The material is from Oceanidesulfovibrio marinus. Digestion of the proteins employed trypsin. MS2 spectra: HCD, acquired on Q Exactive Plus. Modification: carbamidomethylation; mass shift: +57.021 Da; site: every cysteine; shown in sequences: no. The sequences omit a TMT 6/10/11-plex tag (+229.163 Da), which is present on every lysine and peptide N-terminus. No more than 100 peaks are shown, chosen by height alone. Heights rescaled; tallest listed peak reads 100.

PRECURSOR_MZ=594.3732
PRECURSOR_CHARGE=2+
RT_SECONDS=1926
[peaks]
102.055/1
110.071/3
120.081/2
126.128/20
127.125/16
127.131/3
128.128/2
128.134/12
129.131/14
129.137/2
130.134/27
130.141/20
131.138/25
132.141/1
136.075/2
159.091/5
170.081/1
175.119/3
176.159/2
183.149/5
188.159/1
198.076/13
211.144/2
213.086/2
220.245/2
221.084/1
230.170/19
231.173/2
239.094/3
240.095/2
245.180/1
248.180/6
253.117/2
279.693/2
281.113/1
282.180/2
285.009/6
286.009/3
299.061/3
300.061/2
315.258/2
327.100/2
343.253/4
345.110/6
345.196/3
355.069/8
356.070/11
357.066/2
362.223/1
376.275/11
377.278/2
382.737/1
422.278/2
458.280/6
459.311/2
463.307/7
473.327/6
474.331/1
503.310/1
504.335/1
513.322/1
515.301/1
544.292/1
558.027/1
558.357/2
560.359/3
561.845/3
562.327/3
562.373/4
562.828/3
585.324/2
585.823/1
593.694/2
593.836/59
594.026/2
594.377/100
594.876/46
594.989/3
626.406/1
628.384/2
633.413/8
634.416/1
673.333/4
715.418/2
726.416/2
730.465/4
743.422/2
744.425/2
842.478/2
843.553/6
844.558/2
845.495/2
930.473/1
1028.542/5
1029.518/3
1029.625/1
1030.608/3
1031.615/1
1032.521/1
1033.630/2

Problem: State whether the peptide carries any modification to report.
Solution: No, none.

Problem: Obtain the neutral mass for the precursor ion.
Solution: 1186.732 Da, calculated as (m/z − 1.00728) × 2.

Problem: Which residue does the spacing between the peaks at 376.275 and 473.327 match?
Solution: The peaks are 97.052 apart, matching proline (P) with residue mass 97.053.

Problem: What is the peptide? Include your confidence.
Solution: LDGLSPK
How sure: near certain, 99%
Could also be: none

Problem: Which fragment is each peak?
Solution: 376.275 y1, 473.327 y2, 560.359 y3, 730.465 y5, 845.495 y6, 343.253 b1, 458.280 b2, 515.301 b3, 628.384 b4, 715.418 b5, 315.258 a1, 594.377 parent^2+, 230.170 intact tag, 126.128 tag reporter, 127.125 tag reporter, 127.131 tag reporter, 128.128 tag reporter, 128.134 tag reporter, 129.131 tag reporter, 129.137 tag reporter, 130.134 tag reporter, 130.141 tag reporter, 131.138 tag reporter, 132.141 tag reporter 13C, 231.173 intact tag 13C, 377.278 y1 13C, 474.331 y2 13C, 594.876 parent^2+ 13C

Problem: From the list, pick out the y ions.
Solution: y1, y2, y3, y5 and y6.

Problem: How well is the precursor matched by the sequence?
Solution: Compared with the calculated m/z (594.3736), the error amounts to -0.7 ppm.